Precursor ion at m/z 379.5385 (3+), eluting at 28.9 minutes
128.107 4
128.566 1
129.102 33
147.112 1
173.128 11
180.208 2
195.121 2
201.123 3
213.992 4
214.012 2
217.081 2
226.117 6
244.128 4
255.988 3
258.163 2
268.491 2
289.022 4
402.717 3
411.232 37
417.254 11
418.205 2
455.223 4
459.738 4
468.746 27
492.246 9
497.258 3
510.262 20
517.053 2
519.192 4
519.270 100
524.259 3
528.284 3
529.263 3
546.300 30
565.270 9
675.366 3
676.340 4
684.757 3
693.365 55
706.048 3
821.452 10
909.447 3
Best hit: VTDKFENRK (99%)
Calculated monoisotopic mass: 1135.5986 Da; Share of listed intensity explained: 84%; Protein match: Interleukin-37 (IL37, Q9NZH6); Position in protein: 189-197; Precursor neutral mass: 1135.594 Da; Order not shown by the fragments: N7-R8
What each peak is:
y1-H2O: 129.102
y1: 147.112
a2: 173.128
b2: 201.123
internal-TD: 217.081
internal-DK: 244.128
y6-NH3++: 402.717
y6++: 411.232
y3: 417.254
y7-H2O++: 459.738
y7++: 468.746
internal-TDKF: 492.246
y8-H2O++: 510.262
y8++: 519.270
y4-H2O: 528.284
y4-NH3: 529.263
y4: 546.300
y5-NH3: 676.340
y5: 693.365
y6: 821.452

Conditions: The origin of the sample is Homo sapiens. Fragmented by HCD.